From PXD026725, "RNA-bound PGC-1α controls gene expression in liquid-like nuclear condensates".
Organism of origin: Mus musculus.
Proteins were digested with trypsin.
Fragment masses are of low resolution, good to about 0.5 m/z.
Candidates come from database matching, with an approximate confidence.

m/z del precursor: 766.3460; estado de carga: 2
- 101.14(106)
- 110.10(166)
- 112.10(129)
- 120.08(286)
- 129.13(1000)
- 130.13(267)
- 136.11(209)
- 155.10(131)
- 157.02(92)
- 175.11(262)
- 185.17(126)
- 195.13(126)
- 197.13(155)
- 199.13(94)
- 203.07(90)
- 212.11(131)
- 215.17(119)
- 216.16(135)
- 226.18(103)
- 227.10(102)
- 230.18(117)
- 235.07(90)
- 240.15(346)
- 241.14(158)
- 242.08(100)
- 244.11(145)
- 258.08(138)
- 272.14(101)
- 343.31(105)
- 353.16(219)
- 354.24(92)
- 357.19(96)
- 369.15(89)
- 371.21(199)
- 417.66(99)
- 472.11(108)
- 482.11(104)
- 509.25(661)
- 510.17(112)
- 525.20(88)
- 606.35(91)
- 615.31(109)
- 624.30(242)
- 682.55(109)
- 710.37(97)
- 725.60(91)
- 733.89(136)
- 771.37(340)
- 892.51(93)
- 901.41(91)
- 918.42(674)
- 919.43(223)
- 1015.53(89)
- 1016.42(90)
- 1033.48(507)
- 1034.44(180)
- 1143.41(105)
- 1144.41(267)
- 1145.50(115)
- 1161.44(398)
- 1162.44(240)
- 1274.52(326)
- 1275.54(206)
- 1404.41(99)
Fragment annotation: 175.11: y1 +R; 509.25: y4 +C(+57.02)SS; 624.30: y5 +D; 771.37: y6 +F; 918.42: y7 +F; 1033.48: y8 +D; 1161.44: y9 +Q; 1274.52: y10 +I; 258.08: b2 +KE; 371.21: b3 +I; 157.02: y1-18; 244.11: y2-18; 1016.42: y8-17; 1144.41: y9-17; 240.15: b2-18; 353.16: b3-18; 101.14: a1; 230.18: a2; 343.31: a3; 120.08: Imm-F; 510.17: y4+i; 919.43: y7+i; 1034.44: y8+i; 1145.50: y9-17+i; 1162.44: y9+i; 1275.54: y10+i
ID: KEIQDFFDC(+57.02)SSR 99%
Mods: carbamidomethylation on C9 | Molecular formula: C65H98N18O23S | Theoretical neutral mass: 1530.6773 Da | Precursor error: +0.1 ppm | Intensity explained: 55% | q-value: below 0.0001